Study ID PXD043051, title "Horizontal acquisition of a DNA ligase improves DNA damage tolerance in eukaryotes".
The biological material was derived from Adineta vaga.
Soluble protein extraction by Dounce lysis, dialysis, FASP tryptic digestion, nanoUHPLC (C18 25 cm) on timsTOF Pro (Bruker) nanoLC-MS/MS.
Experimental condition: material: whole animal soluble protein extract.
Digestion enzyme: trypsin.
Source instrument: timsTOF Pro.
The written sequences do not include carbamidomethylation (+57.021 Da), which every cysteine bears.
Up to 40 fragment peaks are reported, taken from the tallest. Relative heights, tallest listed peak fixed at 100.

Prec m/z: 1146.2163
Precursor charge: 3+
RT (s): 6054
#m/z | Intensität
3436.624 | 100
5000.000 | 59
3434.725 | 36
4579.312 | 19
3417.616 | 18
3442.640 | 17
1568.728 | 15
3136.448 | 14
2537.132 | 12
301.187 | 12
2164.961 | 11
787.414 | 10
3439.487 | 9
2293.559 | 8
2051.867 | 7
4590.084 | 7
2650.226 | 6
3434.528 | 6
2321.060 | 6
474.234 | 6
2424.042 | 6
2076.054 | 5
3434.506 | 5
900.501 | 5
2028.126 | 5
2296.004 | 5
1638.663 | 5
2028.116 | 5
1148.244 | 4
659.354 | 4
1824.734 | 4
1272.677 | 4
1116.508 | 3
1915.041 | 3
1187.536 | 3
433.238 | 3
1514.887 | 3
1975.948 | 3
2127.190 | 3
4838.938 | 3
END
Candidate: DDHGHLMQQDANEFWVQLMQILQMNIPGK 90%
Chemical formula: C150H230N42O45S3
Calculated monoisotopic mass: 3435.6162 Da
Precursor error: +3.2 ppm
Matched intensity: 48%
Bonds covered: 10 of 28
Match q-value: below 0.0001
What each peak is: 3436.62 -> precursor; 1568.73 -> b26^2+; 3136.45 -> b26; 2537.13 -> b21; 301.19 -> y3; 2164.96 -> b18; 787.41 -> y7; 2051.87 -> b17; 2650.23 -> b22; 2424.04 -> b20; 900.50 -> y8; 2296.00 -> b19; 1638.66 -> b14; 659.35 -> y6; 1824.73 -> b15; 1272.68 -> y11